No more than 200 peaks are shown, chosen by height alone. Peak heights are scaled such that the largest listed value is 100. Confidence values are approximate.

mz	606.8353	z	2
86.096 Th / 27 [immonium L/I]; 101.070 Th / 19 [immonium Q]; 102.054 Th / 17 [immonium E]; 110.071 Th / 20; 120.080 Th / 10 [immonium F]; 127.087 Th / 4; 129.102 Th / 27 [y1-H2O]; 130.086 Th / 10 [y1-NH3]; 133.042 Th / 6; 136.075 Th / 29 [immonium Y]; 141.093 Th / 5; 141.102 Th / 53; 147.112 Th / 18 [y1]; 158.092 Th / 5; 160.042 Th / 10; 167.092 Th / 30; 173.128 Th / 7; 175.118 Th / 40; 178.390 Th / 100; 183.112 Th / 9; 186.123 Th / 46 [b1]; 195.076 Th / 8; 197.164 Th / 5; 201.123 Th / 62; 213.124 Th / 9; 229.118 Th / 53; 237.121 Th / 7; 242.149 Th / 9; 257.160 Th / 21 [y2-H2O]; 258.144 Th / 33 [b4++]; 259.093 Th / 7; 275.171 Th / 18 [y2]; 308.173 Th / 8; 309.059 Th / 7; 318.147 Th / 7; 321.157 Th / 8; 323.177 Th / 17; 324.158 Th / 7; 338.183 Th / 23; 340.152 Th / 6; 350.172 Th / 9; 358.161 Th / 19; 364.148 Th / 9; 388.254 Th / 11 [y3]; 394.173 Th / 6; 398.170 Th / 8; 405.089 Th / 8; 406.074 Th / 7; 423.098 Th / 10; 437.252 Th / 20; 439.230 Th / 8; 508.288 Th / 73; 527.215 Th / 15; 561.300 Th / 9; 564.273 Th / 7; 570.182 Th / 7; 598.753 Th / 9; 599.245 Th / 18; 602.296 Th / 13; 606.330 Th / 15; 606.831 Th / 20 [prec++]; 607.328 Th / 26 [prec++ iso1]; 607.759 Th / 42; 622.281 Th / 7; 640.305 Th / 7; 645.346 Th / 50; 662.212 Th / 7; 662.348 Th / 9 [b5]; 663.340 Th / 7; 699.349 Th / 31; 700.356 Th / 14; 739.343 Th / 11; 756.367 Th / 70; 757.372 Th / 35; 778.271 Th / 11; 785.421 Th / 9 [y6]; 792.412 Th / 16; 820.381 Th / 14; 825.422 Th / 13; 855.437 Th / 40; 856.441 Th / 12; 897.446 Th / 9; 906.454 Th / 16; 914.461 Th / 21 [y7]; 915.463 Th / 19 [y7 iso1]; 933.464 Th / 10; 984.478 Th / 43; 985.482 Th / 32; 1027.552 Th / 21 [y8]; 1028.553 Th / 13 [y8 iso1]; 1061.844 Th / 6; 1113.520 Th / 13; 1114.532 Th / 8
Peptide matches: {"(+57.02)-KLESFYIQK": "50%", "K(+57.02)LESFYIQK": "40%"}
Positional isomers that this scan does not fully resolve.

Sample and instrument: The sample under study is from Homo sapiens. Proteins were digested with trypsin. Peptides were fragmented with HCD and the spectra were recorded on Orbitrap Fusion Lumos.